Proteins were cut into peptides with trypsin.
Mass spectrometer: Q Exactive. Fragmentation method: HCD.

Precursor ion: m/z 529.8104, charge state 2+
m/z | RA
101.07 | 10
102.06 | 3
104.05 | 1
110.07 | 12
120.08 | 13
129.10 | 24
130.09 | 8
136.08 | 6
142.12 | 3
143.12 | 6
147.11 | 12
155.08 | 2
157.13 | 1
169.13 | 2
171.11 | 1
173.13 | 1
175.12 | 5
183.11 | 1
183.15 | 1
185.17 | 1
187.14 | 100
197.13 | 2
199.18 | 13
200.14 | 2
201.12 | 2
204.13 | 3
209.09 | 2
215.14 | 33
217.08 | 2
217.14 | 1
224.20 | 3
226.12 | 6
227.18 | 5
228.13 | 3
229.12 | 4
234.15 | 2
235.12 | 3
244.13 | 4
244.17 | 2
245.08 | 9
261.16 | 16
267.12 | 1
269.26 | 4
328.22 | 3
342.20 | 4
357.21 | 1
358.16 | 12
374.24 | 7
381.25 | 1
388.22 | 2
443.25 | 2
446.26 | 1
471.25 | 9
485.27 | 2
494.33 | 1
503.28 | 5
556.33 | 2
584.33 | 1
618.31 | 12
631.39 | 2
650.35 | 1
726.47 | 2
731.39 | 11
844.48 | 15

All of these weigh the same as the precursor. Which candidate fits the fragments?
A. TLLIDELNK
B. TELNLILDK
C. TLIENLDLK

TLLIDELNK, labeled A. Matching the b and y ions to the spectrum gives 10 for A, 1 for B and 5 for C.

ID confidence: confident, 99%
Ion assignments: a2 187.14 | b2 215.14 | y1-H2O 129.10 | y2 261.16 | y7 844.48 | int LL-CO 199.18 | y5 618.31 | y1 147.11 | int IDE 358.16 | y6 731.39 | int LIDE 471.25 | int DE 245.08 | y1-NH3 130.09 | y3 374.24 | int LL 227.18 | y4 503.28 | int ID 229.12 | y2-NH3 244.13 | int LID 342.20 | b3 328.22 | imm. E 102.06 | int LN 228.13 | b2-H2O 197.13 | int DE-CO 217.08 | y4-H2O 485.27 | b5 556.33 | int ID-CO 201.12 | int LN-CO 200.14 | y3-NH3 357.21